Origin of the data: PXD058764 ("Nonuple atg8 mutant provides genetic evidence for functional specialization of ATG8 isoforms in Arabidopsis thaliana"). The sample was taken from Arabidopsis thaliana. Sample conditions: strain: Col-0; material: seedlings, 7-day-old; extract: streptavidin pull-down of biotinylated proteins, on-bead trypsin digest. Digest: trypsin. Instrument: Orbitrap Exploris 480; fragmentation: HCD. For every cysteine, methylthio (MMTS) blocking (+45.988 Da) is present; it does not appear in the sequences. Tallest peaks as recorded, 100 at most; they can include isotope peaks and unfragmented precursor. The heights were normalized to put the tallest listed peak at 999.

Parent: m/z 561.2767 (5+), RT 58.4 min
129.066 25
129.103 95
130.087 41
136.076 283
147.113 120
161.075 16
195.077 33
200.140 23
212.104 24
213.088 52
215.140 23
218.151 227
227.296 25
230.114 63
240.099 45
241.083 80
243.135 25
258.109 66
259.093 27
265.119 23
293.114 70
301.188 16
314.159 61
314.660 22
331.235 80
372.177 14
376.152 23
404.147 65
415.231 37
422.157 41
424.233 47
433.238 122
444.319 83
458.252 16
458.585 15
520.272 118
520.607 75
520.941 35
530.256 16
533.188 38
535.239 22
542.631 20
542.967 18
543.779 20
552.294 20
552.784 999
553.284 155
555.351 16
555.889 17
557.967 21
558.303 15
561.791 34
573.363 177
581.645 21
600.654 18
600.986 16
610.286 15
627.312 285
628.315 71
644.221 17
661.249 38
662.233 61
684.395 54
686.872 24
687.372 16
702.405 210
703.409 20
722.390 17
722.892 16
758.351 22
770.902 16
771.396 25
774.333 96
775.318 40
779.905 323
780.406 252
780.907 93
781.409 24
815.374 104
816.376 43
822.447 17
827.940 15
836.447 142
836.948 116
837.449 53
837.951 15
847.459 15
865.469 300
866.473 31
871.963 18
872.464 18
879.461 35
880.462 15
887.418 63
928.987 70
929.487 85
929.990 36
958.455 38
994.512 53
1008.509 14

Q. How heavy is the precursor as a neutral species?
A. First m/z − 1.00728, then × 5: 2801.347 Da.

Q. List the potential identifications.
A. {"KIERPAPHSQLDADLAGGMGMPDNGPK": "99%"}

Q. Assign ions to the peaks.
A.
| m/z | ion |
|---|---|
| 129.103 | y1-H2O |
| 130.087 | y1-NH3 |
| 147.113 | y1 |
| 301.188 | y3 |
| 314.159 | y6^2 |
| 314.660 | y6^2 13C |
| 415.231 | y4 |
| 458.252 | b12^3 |
| 458.585 | b12^3 13C |
| 520.272 | b14^3 |
| 520.607 | b14^3 13C |
| 520.941 | b14^3 13C2 |
| 530.256 | y5 |
| 557.967 | b15^3 |
| 558.303 | b15^3 13C |
| 581.645 | b16^3 |
| 600.654 | b17^3 |
| 600.986 | b17^3 13C |
| 610.286 | y6-NH3 |
| 627.312 | y6 |
| 628.315 | y6 13C |
| 686.872 | b12^2 |
| 687.372 | b12^2 13C |
| 722.390 | b13^2 |
| 722.892 | b13^2 13C |
| 758.351 | y7 |
| 770.902 | b14-H2O^2 |
| 771.396 | b14-NH3^2 |
| 779.905 | b14^2 |
| 780.406 | b14^2 13C |
| 780.907 | b14^2 13C2 |
| 781.409 | b14^2 13C3 |
| 815.374 | y8 |
| 816.376 | y8 13C |
| 827.940 | b15-NH3^2 |
| 836.447 | b15^2 |
| 836.948 | b15^2 13C |
| 837.449 | b15^2 13C2 |
| 837.951 | b15^2 13C3 |
| 871.963 | b16^2 |
| 872.464 | b16^2 13C |
| 928.987 | b18^2 |
| 929.487 | b18^2 13C |
| 929.990 | b18^2 13C2 |
| 994.512 | b19^2 |

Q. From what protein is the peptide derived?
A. Expressed protein (At2g36930, Q9SJL4), residues 168 to 194.